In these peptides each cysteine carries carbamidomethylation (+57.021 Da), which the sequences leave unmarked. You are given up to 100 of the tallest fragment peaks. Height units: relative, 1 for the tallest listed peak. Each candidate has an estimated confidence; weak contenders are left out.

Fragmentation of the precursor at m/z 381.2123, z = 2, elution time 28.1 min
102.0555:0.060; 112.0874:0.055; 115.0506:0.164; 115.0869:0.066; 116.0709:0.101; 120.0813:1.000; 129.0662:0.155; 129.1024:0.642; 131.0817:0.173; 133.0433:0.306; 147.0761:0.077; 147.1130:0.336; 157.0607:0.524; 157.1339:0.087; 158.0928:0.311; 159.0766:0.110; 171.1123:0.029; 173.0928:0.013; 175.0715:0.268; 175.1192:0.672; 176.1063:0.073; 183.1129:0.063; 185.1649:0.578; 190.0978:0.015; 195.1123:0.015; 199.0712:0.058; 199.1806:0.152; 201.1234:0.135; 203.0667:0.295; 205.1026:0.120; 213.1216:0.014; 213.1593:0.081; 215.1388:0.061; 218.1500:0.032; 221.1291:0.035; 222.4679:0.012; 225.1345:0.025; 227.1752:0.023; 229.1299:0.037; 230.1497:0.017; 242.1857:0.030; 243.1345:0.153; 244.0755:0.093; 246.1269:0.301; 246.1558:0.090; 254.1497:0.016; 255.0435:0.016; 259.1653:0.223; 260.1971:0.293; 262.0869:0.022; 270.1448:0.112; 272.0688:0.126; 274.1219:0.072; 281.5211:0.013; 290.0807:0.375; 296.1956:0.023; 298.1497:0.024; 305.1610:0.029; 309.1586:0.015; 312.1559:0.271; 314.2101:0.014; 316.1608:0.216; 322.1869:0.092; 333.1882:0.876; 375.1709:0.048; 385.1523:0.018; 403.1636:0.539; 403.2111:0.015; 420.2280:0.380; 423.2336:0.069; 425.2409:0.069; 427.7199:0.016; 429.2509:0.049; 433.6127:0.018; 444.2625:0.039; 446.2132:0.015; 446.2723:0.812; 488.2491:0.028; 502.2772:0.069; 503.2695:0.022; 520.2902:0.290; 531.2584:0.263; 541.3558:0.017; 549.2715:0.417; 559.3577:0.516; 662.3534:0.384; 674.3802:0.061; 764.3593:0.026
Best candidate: SDLISAR
Confidence in the match: very high
Could also be: n/a
Modifications: none
Formula: C31H56N10O12
Calculated mass: 760.4079 Da
Precursor mass error: +2.8 ppm
Intensity explained: 29%
Precursor neutral mass: 760.410 Da
Labelled peaks: y1 at 175.12, y2 at 246.16, y3 at 333.19, y4 at 446.27, y5 at 559.36, y6 at 674.38, b2 at 203.07, y1-NH3 at 158.09, y2-NH3 at 229.13, y3-NH3 at 316.16, y4-NH3 at 429.25, a2 at 175.07, internal LIS-H2O at 296.20, internal LIS at 314.21, imm(R-NH3) at 112.09

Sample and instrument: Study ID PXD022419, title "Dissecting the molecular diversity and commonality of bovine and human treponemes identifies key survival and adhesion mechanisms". The protease used was trypsin. Acquisition instrument: Q Exactive.